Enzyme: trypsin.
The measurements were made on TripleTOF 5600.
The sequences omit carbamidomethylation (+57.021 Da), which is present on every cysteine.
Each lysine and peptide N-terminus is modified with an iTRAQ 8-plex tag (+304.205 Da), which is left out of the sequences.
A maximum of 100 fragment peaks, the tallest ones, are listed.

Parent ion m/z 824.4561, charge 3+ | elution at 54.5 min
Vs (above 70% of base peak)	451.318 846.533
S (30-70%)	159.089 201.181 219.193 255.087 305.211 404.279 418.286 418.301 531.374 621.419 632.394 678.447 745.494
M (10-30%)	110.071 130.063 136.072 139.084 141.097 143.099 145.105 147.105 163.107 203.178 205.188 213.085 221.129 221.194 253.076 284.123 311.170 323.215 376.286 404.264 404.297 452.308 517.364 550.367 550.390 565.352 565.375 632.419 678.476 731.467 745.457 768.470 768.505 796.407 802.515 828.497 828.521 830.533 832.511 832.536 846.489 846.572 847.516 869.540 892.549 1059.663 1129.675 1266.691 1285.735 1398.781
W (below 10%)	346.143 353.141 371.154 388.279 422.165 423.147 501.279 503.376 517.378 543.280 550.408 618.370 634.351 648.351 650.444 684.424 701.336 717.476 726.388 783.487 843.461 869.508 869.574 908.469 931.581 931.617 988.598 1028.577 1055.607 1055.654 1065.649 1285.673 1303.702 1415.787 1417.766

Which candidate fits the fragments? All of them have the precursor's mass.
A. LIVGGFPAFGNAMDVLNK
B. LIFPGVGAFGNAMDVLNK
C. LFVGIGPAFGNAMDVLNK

Candidate B. Count of matched b and y ions: 8 for A, 10 for B and 8 for C.

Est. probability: 99%
Ion assignments:
305.211,whole tag
418.301,b1
451.318,y1
503.376,a2
531.374,b2
565.352,y2
650.444,a3
678.447,b3
832.511,b5
892.549,y5
931.581,b6
988.598,b7
1059.663,b8